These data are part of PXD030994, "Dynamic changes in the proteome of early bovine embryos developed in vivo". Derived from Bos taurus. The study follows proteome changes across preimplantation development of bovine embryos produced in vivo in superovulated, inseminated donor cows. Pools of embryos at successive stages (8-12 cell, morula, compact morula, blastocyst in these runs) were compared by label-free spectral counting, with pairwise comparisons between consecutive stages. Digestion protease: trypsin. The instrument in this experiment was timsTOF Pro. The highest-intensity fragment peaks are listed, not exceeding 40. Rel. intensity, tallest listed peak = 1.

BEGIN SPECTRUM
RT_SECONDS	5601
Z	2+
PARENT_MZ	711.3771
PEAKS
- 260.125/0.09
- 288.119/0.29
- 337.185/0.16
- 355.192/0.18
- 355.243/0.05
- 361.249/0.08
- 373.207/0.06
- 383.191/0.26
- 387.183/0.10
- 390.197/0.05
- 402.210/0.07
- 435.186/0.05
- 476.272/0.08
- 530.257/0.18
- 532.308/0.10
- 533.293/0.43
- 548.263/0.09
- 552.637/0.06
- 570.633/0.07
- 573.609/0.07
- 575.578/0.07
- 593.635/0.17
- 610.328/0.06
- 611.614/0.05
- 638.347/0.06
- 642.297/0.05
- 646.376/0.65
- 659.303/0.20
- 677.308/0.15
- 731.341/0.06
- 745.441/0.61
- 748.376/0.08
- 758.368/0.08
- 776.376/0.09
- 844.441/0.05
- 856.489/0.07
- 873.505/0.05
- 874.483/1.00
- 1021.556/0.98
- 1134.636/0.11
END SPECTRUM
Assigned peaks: 874.483: y8 | 1021.556: y9 | 646.376: y6 | 745.441: y7 | 533.293: y5 | 288.119: b3 | 383.191: b4-H2O | 659.303: b6-H2O | 530.257: b5-H2O | 677.308: b6 | 1134.636: y10 | 260.125: a3 | 548.263: b5 | 776.376: b7 | 361.249: y3 | 476.272: y4 | 758.368: b7-H2O | 856.489: y8-H2O | 638.347: y12-NH3++
Candidate: EGTLFEVLGN(deam)LTK
Conf.: near certain
Alternative assignments: -
Theoretical neutral mass: 1420.7450 Da; Precursor error: -3.7 ppm; Intensity explained: 77%; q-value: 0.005; Source protein: KH domain containing 3 like, subcortical maternal complex member (KHDC3L, E1BPE9); Position in protein: 115-127; Order not fixed by the main ion series: E1-T3, L11-K13